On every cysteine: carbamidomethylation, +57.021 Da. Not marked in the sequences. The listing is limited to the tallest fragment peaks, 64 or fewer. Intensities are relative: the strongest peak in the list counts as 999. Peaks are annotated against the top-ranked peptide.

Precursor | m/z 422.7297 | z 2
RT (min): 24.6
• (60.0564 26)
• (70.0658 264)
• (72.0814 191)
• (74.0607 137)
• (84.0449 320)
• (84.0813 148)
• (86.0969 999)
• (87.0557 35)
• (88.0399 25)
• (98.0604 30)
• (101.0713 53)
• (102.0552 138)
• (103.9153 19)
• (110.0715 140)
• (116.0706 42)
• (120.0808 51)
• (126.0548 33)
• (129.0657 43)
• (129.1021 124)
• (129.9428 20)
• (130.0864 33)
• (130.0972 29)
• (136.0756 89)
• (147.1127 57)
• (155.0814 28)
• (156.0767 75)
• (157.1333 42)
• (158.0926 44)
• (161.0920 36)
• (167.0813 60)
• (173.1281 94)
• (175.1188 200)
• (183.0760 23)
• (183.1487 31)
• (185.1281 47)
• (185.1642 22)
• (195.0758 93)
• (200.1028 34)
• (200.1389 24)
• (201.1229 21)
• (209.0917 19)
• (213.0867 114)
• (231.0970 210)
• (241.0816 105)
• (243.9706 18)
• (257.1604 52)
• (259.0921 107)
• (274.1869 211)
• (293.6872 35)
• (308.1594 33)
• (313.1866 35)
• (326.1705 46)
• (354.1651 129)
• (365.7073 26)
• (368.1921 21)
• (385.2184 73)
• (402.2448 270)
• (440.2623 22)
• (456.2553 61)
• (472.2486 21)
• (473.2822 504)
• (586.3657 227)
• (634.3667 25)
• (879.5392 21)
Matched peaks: Imm-V at 72.08 | Imm-E-H2O at 84.04 | Imm-L/I at 86.10 | Imm-Q at 101.07 | a1 at 102.06 | internal LA-CO at 157.13 | y1-NH3 at 158.09 | y1 at 175.12 | internal LA at 185.13 | internal AQ at 200.10 | a2 at 231.10 | b2-H2O at 241.08 | y2-NH3 at 257.16 | b2 at 259.09 | y2 at 274.19 | y5 2+ at 293.69 | internal LAQ at 313.19 | b3-H2O at 354.17 | y3-NH3 at 385.22 | y3 at 402.24 | y4-NH3 at 456.26 | y4 at 473.28 | y5 at 586.37
Leading candidate: EELAQVR [0.98]
Molecular formula: C35H61N11O13 | Mass error: -0.2 ppm | Matched intensity: 65% | Bonds covered: 5 of 6 | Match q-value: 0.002 | Precursor neutral mass: 843.445 Da

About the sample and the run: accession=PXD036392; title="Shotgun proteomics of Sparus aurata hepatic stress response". The sample analysed here came from Sparus aurata. Cleaved with trypsin. Which instrument? Q Exactive.